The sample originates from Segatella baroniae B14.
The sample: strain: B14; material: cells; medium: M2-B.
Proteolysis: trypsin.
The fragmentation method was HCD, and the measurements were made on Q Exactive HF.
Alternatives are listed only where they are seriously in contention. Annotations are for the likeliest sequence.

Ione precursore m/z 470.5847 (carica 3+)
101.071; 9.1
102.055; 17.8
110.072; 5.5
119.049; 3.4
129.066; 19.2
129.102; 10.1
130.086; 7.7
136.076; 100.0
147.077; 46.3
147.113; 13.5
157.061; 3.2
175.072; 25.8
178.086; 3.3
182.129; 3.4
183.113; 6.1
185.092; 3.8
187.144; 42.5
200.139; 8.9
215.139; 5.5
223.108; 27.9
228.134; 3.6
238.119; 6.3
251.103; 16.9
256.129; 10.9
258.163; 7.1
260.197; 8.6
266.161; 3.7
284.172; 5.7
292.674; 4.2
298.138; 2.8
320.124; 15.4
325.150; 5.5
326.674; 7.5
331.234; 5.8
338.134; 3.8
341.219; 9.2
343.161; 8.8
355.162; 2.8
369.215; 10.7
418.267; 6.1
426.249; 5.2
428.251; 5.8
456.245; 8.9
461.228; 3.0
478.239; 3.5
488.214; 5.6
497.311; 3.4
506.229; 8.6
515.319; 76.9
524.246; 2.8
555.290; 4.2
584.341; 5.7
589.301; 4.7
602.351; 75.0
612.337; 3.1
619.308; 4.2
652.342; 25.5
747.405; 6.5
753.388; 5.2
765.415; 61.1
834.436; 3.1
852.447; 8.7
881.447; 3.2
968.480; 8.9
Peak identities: 147.113 [y1 +K] | 284.172 [y2 +H] | 426.249 [y4 +AA] | 555.290 [y5 +E] | 652.342 [y6 +P] | 326.674 [y6(2+)] | 753.388 [y7 +T] | 881.447 [y9 +GA] | 968.480 [y10 +S] | 215.139 [b2 +TI] | 129.102 [y1-H2O] | 130.086 [y1-NH3] | 266.161 [y2-H2O] | 589.301 [y12-H2O(2+)] | 187.144 [a2] | 101.071 [Q immonium] | 102.055 [E immonium] | 110.072 [H immonium]
Peptide call: TIQVSGATPEAAHK
Certainty: very strong
PTMs: none | Chemical formula: C60H100N18O21 | Calculated monoisotopic mass: 1408.7310 Da | Precursor mass error: +0.9 ppm | Explained intensity: 22% | Cleavages seen: 9 of 13 | From protein: Uncharacterized protein (PBR_0176, D8DZW9) | Taxon: Segatella baroniae